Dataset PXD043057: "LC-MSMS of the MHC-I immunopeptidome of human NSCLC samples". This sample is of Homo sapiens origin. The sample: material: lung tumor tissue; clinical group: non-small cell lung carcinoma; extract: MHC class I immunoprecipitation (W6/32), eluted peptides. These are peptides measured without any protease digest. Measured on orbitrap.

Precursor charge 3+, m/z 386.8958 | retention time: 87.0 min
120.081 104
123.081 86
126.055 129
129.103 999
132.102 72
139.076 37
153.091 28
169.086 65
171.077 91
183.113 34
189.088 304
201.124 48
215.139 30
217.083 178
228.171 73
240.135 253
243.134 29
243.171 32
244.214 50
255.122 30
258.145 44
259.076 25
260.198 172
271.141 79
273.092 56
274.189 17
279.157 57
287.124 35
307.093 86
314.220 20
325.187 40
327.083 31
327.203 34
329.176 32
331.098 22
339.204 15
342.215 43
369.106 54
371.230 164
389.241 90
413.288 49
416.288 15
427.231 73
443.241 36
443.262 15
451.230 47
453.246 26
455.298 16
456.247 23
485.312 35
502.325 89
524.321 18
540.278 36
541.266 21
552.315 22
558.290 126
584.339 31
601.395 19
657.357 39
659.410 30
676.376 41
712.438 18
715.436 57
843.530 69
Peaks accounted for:
132.102 → y1
260.198 → y2
389.241 → y3
502.325 → y4
601.395 → y5
715.436 → y6
843.530 → y7
217.083 → b2
558.290 → b5
657.357 → b6
243.171 → y2-NH3
371.230 → y3-H2O
540.278 → b5-H2O
541.266 → b5-NH3
189.088 → a2
327.203 → internal-NVL
342.215 → internal-VKN
455.298 → internal-KNVL
456.247 → internal-NVLE
Candidates, best first: {"SEVKNVLEKL": "99%"}
Share of listed intensity explained: 33%
Backbone bonds with an ion: 8 of 9
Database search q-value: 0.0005
Protein match: Golgin-45 (BLZF1, Q9H2G9)
Position in protein: 124-133
Taxon: Homo sapiens